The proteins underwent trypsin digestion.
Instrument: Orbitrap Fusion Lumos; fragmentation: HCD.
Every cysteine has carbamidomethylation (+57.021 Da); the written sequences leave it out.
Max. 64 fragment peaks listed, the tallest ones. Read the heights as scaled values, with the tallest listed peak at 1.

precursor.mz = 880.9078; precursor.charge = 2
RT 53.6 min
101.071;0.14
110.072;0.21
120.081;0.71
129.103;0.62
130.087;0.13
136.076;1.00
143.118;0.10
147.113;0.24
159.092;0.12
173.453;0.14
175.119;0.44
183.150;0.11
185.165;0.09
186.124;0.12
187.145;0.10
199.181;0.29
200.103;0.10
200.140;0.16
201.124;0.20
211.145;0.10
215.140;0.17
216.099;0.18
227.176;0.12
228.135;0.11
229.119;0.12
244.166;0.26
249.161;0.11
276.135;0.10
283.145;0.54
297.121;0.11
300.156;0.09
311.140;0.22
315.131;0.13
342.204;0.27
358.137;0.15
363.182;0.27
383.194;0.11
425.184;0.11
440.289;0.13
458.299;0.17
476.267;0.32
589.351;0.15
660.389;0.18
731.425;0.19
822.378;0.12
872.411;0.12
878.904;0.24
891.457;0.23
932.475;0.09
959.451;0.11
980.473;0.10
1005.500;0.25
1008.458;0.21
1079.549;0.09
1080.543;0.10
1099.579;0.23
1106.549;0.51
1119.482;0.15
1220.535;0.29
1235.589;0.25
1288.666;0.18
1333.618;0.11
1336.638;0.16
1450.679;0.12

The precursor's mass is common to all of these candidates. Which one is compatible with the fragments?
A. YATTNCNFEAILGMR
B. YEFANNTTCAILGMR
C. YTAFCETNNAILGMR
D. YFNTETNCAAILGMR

D, YFNTETNCAAILGMR. b and y ion matches: 5 for A, 5 for B, 5 for C and 14 for D.

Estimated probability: 99%
Annotation: y1 = 175.119, y3 = 363.182, y4 = 476.267, y5 = 589.351, y6 = 660.389, y7 = 731.425, y8 = 891.457, y9 = 1005.500, y10 = 1106.549, y11 = 1235.589, y12 = 1336.638, y13 = 1450.679, b2 = 311.140, b3 = 425.184, a2 = 283.145, internal IL-CO = 199.181, internal NT = 216.099, internal IL = 227.176, imm F = 120.081, imm Y = 136.076